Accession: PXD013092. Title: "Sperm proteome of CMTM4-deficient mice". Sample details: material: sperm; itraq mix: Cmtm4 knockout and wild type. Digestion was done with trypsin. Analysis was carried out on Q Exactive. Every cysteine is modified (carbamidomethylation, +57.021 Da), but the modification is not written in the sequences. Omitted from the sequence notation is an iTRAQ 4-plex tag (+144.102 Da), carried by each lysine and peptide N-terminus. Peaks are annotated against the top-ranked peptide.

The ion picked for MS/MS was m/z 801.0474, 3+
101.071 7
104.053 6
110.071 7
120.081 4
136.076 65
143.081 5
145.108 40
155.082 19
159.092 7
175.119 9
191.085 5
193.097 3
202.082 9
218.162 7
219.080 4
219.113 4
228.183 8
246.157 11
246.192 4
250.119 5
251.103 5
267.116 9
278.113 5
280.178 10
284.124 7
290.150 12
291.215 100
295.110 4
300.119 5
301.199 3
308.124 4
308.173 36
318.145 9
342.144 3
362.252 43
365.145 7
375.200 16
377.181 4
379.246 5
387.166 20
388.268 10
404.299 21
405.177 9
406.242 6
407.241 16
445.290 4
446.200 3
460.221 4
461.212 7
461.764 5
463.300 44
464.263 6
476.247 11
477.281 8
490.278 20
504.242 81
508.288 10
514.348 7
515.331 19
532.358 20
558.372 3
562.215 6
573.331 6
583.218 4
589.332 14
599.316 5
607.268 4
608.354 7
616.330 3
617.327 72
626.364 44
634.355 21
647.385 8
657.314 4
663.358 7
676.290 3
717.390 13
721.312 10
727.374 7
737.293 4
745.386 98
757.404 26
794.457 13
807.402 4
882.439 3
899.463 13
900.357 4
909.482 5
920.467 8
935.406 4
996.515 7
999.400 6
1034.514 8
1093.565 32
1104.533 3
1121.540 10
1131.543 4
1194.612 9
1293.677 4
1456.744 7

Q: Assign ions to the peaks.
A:
y1	291.22
y2	362.25
y3	463.30
y4	626.36
y5	757.40
y6	920.47
y7	1034.51
y8	1121.54
b1	246.16
b2	375.20
b3	504.24
b4	617.33
b5	745.39
b7	899.46
y3-H2O	445.29
y4-H2O	608.35
b4-H2O	599.32
b5-H2O	727.37
b7-NH3	882.44
b9-H2O	1131.54
a1	218.16
a3	476.25
a4	589.33
a5	717.39
internal PG	155.08
internal SM-CO	191.09
internal SN	202.08
internal SM	219.08
internal NY-CO	250.12
internal YS	251.10
internal YM-CO	267.12
internal NY	278.11
internal YM	295.11
internal GYS	308.12
internal PGY	318.15
internal SNY	365.15
internal PGYS	405.18
imm. Q	101.07
imm. M	104.05
imm. Y	136.08
tag ion	145.11

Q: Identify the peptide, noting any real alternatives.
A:
  TEELQPGYSMSNYMYTAK: 0.99

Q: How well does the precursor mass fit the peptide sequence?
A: Theoretical m/z = 801.0480, thus error = -0.7 ppm.

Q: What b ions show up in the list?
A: b1, b2, b3, b4, b5 and b7.

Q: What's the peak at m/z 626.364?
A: Ion y4 is the peak at m/z 626.364: the last 4 residues (YTAK), charge 1+.

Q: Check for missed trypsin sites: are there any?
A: No missed sites.